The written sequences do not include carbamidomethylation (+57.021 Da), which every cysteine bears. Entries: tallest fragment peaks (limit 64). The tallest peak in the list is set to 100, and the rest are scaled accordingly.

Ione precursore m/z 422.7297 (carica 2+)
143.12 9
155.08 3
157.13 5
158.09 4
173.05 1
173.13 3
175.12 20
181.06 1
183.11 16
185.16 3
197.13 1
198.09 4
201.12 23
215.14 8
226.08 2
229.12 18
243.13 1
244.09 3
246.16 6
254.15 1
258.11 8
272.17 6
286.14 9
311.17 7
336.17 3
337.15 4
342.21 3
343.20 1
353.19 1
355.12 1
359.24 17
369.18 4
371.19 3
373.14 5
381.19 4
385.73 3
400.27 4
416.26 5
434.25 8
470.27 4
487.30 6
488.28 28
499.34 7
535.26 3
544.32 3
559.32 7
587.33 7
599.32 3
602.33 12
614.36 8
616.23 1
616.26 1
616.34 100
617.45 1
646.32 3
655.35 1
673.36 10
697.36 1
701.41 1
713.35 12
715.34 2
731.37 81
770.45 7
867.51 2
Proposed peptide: LDGAEIAR (very high, 99%)
Modified residues: none
Theoretical neutral mass: 843.4450 Da
Bonds covered: 7 of 7
Organism: Bdellovibrio bacteriovorus
Precursor neutral mass: 843.445 Da
Identified fragments: 158.09 is y1-NH3, 173.05 is int(DG), 175.12 is y1, 201.12 is a2, 215.14 is int(EI-CO), 229.12 is b2, 243.13 is int(EI), 244.09 is int(DGA), 246.16 is y2, 258.11 is int(GAE), 286.14 is b3, 342.21 is y3-NH3, 359.24 is y3, 371.19 is int(GAEI), 373.14 is int(DGAE), 470.27 is y4-H2O, 488.28 is y4, 559.32 is y5, 599.32 is y6-NH3, 616.34 is y6, 731.37 is y7

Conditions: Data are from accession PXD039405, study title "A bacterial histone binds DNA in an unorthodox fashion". Sample conditions: organism: Bdellovibrio bacteriovorus; material: cells; extract: whole cell extract; method: Q Exactive, HCD, 120 min gradient. The peptides result from digestion with trypsin. Precursors were fragmented using HCD.